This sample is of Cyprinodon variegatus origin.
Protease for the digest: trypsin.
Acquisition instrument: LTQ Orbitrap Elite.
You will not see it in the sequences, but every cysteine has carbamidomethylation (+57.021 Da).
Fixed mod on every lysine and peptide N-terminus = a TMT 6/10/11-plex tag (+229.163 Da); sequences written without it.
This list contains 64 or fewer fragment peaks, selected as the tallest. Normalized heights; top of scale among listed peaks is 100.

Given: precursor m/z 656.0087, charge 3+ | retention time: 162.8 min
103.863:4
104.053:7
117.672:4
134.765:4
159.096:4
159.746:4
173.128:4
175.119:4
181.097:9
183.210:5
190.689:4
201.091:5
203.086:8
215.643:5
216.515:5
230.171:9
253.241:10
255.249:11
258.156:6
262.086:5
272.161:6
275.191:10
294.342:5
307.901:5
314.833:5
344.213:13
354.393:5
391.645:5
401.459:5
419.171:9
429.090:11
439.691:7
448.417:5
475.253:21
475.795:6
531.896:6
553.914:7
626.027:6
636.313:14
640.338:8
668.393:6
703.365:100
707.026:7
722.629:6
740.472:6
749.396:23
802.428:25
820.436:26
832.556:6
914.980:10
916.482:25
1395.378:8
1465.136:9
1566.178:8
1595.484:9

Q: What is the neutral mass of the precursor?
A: 1965.004 Da, where the mass equals 3 times (m/z − 1.00728).

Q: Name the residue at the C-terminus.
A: R = arginine.

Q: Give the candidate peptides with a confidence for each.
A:
  NMLDVNVMALSICTR (99%)

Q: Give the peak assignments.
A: y1 = 175.12, y5 = 636.31, y6 = 749.40, y7 = 820.44, b1 = 344.21, b2 = 475.25, b4 = 703.37, b5 = 802.43, b6 = 916.48, y2-H2O = 258.16, y3-NH3 = 419.17, int MA = 203.09, int CT = 262.09, int ALS = 272.16, imm M = 104.05, cleaved tag = 230.17

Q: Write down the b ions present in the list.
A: b1, b2, b4, b5 and b6.

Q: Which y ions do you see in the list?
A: y1, y5, y6 and y7.

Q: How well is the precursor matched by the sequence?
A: The deviation from the calculated m/z of 656.0089 is -0.3 ppm.